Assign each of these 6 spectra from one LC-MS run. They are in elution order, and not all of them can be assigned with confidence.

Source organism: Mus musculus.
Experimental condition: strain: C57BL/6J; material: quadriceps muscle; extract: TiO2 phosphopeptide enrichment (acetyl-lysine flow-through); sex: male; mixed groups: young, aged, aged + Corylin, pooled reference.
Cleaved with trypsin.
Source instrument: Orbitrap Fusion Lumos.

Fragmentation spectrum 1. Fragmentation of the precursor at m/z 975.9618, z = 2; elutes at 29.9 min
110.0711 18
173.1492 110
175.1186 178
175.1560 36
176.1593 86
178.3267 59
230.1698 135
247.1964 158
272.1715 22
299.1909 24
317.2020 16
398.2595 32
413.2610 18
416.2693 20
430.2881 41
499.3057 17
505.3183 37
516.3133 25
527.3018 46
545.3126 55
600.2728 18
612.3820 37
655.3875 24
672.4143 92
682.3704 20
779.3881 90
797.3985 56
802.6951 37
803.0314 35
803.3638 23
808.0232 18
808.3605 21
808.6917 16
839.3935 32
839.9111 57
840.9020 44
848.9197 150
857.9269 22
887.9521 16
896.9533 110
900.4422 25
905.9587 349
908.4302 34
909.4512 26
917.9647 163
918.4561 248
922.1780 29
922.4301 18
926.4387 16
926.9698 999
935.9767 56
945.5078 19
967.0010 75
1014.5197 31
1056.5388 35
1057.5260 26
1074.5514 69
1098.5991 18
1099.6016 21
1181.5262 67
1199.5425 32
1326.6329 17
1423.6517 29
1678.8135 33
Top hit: (+229.16)-SVEHDEAS(+79.97)DLEVRR
Probability correct: 0.85
Also possible: (+229.16)-S(+79.97)VEHDEASDLEVRR (0.15)
The doubt is over which residue is modified.
PTMs: a TMT 6/10/11-plex tag on the N-terminus and phosphorylation on S8
Calculated monoisotopic mass: 1949.9047 Da
Matched intensity: 47%
Measured neutral mass: 1949.909 Da
Order not fixed by the main ion series: A7-D9, L10-E11, V12-R13
Peak assignments, assuming the first: 110.0711 = immonium H | 175.1186 = y1 | 230.1698 = whole tag | 317.2020 = b1 | 398.2595 = b2-H2O | 413.2610 = y3-NH3 | 416.2693 = b2 | 430.2881 = y3 | 527.3018 = b3-H2O | 545.3126 = b3 | 655.3875 = y5-NH3 | 672.4143 = y5 | 682.3704 = b4 | 779.3881 = b5-H2O | 797.3985 = b5 | 839.9111 = b13-H3PO4^2 | 908.4302 = b6-H2O | 926.4387 = b6 | 926.9698 = prec-H3PO4^2 | 1056.5388 = y9-H3PO4 | 1181.5262 = b9-H3PO4 | 1423.6517 = b11-H3PO4 | 1678.8135 = b13-H3PO4

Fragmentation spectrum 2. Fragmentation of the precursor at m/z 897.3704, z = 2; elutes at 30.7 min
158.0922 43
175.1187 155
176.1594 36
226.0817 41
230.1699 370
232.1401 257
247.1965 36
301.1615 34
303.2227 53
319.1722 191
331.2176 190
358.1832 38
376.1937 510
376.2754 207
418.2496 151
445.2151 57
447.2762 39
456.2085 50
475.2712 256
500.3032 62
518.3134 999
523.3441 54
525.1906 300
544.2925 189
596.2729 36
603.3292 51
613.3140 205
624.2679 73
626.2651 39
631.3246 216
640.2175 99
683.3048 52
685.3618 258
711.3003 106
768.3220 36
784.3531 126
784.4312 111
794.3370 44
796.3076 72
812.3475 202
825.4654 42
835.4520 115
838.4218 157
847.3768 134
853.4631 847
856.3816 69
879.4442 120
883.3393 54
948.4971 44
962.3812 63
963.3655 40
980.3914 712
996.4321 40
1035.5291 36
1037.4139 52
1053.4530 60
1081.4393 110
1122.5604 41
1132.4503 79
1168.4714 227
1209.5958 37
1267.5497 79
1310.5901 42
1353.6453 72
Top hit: (+229.16)-TSGC(+45.99)STPSGVDC(+45.99)GSGR with an M+2 precursor
Probability correct: 0.99
PTMs: a TMT 6/10/11-plex tag on the N-terminus, methylthio (MMTS) blocking on C4 and methylthio (MMTS) blocking on C12
Calculated monoisotopic mass: 1790.7259 Da
Matched intensity: 52%
Measured neutral mass: 1792.726 Da (M+2 peak)
Order not fixed by the main ion series: none
Peak assignments: 158.0922 = y1-NH3 | 175.1187 = y1 | 230.1699 = whole tag | 232.1401 = y2 | 301.1615 = y3-H2O | 303.2227 = a1 | 319.1722 = y3 | 331.2176 = b1 | 358.1832 = y4-H2O | 376.1937 = y4 | 418.2496 = b2 | 447.2762 = a3 | 456.2085 = int PSGVD | 475.2712 = b3 | 525.1906 = y5 | 596.2729 = a4 | 624.2679 = b4 | 640.2175 = y6 | 683.3048 = a5 | 711.3003 = b5 | 784.3531 = a6 | 794.3370 = b6-H2O | 796.3076 = y8 | 812.3475 = b6 | 883.3393 = y9 | 962.3812 = y10-H2O | 963.3655 = y10-NH3 | 980.3914 = y10 | 996.4321 = b8 | 1053.4530 = b9 | 1081.4393 = y11 | 1168.4714 = y12 | 1267.5497 = b11

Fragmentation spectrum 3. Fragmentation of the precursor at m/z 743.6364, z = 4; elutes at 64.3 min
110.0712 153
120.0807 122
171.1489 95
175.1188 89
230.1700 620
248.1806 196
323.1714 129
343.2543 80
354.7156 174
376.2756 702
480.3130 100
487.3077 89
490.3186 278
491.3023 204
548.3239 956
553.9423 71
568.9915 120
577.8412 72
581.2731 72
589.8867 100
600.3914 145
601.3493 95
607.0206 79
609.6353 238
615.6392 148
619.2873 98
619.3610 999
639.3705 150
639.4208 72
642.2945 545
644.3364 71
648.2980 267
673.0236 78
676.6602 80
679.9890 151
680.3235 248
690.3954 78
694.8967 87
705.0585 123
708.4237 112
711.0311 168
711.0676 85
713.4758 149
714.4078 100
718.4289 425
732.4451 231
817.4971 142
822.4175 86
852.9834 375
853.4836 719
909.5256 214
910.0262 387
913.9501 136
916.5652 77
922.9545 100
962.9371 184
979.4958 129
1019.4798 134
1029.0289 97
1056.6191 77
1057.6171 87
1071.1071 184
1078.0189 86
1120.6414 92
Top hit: (+229.16)-IHLDC(+45.99)S(+79.97)GK(+229.16)TSDNSIVVVAGN(+0.98)K(+229.16)
Probability correct: 0.90
PTMs: a TMT 6/10/11-plex tag on the N-terminus, methylthio (MMTS) blocking on C5, phosphorylation on S6, a TMT 6/10/11-plex tag on K8, deamidation on N20 and a TMT 6/10/11-plex tag on K21
Calculated monoisotopic mass: 2970.5164 Da
Matched intensity: 48%
Measured neutral mass: 2970.516 Da
Order not fixed by the main ion series: L3-D4, C5-D11
Peak assignments: 110.0712 = immonium H | 230.1700 = whole tag | 343.2543 = b1 | 354.7156 = b4^2 | 376.2756 = y1 | 480.3130 = b2 | 491.3023 = y2 | 548.3239 = y3 | 581.2731 = b11^3 | 601.3493 = y4-H2O | 619.2873 = b12^3 | 619.3610 = y4 | 648.2980 = b13^3 | 708.4237 = b4 | 718.4289 = y5 | 817.4971 = y6 | 822.4175 = b11-H3PO4^2 | 916.5652 = y7 | 922.9545 = b13-H3PO4^2 | 962.9371 = b13-H2O^2 | 979.4958 = b14-H3PO4^2 | 1019.4798 = b14-H2O^2 | 1029.0289 = b15-H3PO4^2 | 1078.0189 = b15^2

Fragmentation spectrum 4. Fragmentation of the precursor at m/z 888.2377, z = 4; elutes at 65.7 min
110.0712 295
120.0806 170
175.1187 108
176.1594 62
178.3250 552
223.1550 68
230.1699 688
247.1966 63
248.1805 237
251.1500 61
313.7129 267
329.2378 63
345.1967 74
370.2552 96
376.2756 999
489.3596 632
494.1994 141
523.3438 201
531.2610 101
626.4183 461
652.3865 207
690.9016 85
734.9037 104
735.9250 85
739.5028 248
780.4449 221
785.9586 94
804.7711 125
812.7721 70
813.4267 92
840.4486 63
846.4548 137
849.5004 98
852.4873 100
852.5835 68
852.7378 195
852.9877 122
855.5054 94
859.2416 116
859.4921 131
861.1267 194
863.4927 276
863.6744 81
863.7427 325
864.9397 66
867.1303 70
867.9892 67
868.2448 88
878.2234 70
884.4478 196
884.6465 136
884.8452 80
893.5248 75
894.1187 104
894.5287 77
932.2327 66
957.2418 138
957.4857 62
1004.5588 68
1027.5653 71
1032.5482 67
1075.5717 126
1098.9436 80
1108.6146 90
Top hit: (+229.16)-DGEPLK(+229.16)QTT(+79.97)RVNVEETATSTILHIK(+229.16) with an M+2 precursor
Probability correct: 0.35
Also possible: (+229.16)-DGEPLK(+229.16)QT(+79.97)TRVNVEETATSTILHIK(+229.16) with an M+2 precursor (0.25); (+229.16)-DGEPLK(+229.16)QTTRVNVEETATS(+79.97)TILHIK(+229.16) with an M+2 precursor (0.05); (+229.16)-DGEPLK(+229.16)QTTRVNVEET(+79.97)ATSTILHIK(+229.16) with an M+2 precursor (0.05)
The doubt is over which residue is modified.
Measured neutral mass: 3548.922 Da (M+2 peak)
Peak assignments, assuming the first: 110.0712 = immonium H | 230.1699 = whole tag | 313.7129 = y3^2 | 345.1967 = b1 | 370.2552 = y4^2 | 376.2756 = y1 | 489.3596 = y2 | 531.2610 = b3 | 626.4183 = y3 | 739.5028 = y4 | 852.5835 = y5 | 1004.5588 = b14-H3PO4^2

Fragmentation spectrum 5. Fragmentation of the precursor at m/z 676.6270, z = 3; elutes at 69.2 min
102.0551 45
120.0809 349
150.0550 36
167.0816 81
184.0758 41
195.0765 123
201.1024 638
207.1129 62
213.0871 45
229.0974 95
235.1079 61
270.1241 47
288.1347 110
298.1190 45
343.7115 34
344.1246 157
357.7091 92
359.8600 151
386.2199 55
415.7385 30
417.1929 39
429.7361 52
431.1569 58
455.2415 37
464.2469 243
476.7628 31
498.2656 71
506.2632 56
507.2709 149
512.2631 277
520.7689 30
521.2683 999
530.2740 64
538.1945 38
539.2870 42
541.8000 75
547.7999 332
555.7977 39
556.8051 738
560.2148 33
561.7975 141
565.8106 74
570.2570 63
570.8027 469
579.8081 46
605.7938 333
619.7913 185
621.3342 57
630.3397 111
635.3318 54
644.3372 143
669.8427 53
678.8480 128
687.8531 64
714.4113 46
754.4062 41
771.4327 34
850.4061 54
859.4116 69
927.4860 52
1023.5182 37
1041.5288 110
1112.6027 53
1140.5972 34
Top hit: (+229.16)-RAGAEGSS(+79.97)NVFSM(+15.99)FDQ
Probability correct: 0.50
Also possible: (+229.16)-RAGAEGS(+79.97)SNVFSM(+15.99)FDQ (0.10)
The doubt is over which residue is modified.
Measured neutral mass: 2026.859 Da
Peak assignments, assuming the first: 102.0551 = immonium E | 120.0809 = immonium F | 357.7091 = b5^2 | 386.2199 = b6^2 | 429.7361 = b7^2 | 464.2469 = b8-H3PO4^2 | 521.2683 = b9-H3PO4^2 | 538.1945 = y4-H2O | 570.2570 = b9^2 | 570.8027 = b10-H3PO4^2 | 619.7913 = b10^2 | 644.3372 = b11-H3PO4^2 | 687.8531 = b12-H3PO4^2 | 714.4113 = b5 | 754.4062 = b6-NH3 | 771.4327 = b6 | 927.4860 = b8-H3PO4 | 1041.5288 = b9-H3PO4 | 1140.5972 = b10-H3PO4

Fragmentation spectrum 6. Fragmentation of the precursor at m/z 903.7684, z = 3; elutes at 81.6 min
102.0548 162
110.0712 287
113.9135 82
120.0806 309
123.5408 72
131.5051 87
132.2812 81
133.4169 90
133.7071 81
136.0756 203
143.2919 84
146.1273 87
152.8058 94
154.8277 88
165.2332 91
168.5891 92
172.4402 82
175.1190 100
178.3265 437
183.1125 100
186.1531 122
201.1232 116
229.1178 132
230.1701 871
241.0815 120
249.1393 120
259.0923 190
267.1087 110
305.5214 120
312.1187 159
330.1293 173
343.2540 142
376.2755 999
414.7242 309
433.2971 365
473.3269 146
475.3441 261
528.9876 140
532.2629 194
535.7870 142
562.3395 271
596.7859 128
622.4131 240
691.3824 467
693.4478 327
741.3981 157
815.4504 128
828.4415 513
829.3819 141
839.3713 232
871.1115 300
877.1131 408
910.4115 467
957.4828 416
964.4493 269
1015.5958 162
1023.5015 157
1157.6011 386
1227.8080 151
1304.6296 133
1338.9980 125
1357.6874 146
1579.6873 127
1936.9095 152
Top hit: (+229.16)-S(+79.97)ELQ(+0.98)AALEEAEASLEHEEGK(+229.16)
Probability correct: 0.90
PTMs: a TMT 6/10/11-plex tag on the N-terminus, phosphorylation on S1, deamidation on Q4 and a TMT 6/10/11-plex tag on K20
Calculated monoisotopic mass: 2708.2835 Da
Matched intensity: 56%
Measured neutral mass: 2708.283 Da
Order not fixed by the main ion series: S1-A5, E8-A10, E11-A12
Peak assignments: 102.0548 = immonium E | 110.0712 = immonium H | 183.1125 = int SL-H2O | 201.1232 = int SL | 230.1701 = whole tag | 241.0815 = int EE-H2O | 259.0923 = int EE | 267.1087 = int EH | 312.1187 = int EEA-H2O | 330.1293 = int EEA | 376.2755 = y1 | 414.7242 = y5^2 | 433.2971 = y2 | 535.7870 = y7^2 | 562.3395 = y3 | 691.3824 = y4 | 741.3981 = b5-H3PO4 | 828.4415 = y5 | 839.3713 = b5 | 871.1115 = prec-H3PO4^3 | 910.4115 = b6 | 957.4828 = y6 | 1023.5015 = b7 | 1157.6011 = y8 | 1357.6874 = y10